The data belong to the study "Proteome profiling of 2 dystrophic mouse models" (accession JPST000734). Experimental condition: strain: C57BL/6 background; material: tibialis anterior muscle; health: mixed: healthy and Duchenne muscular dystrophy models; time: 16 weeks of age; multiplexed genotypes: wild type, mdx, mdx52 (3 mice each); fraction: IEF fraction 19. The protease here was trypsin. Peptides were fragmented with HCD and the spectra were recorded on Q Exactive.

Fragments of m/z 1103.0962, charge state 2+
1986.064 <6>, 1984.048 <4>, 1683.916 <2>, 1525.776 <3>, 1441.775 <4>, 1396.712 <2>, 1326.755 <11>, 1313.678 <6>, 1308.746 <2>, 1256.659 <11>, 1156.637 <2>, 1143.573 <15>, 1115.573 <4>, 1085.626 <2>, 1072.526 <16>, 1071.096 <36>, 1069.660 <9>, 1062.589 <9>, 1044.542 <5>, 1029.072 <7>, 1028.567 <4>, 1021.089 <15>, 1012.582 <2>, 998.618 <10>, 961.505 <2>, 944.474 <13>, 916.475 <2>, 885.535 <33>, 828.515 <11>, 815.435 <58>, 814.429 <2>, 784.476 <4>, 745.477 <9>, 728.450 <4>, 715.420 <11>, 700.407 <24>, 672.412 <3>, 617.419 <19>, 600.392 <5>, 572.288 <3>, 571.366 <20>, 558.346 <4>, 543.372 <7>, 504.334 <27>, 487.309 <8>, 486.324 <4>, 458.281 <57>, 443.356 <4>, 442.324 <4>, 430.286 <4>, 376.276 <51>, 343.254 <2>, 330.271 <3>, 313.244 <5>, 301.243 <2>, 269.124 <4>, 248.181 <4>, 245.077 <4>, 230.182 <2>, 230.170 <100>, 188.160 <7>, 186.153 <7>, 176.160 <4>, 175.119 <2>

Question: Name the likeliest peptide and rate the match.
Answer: [+229.1629]-K[+100.0160]IEDEQALGM[+15.9949]QLQK[+229.1629]
Posterior probability: 0.90

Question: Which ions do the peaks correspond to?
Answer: [(376.276, "y1"), (504.334, "y2"), (617.419, "y3"), (745.477, "y4"), (458.281, "b1"), (571.366, "b2"), (700.407, "b3"), (815.435, "b4"), (944.474, "b5"), (1072.526, "b6"), (1143.573, "b7"), (572.288, "b7^2+"), (1256.659, "b8"), (1313.678, "b9"), (486.324, "y2-18"), (487.309, "y2-17"), (600.392, "y3-17"), (728.450, "y4-17"), (828.515, "y5-64"), (885.535, "y6-64"), (998.618, "y7-64"), (1069.660, "y8-64"), (1326.755, "y10-64"), (1683.916, "y13-64"), (1396.712, "b10-64"), (430.286, "a1"), (543.372, "a2"), (672.412, "a3"), (1044.542, "a6"), (1115.573, "a7"), (1071.096, "prec-64^2+"), (245.077, "int(ED)"), (230.170, "whole tag")]

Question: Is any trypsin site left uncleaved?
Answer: Missed cleavages: none.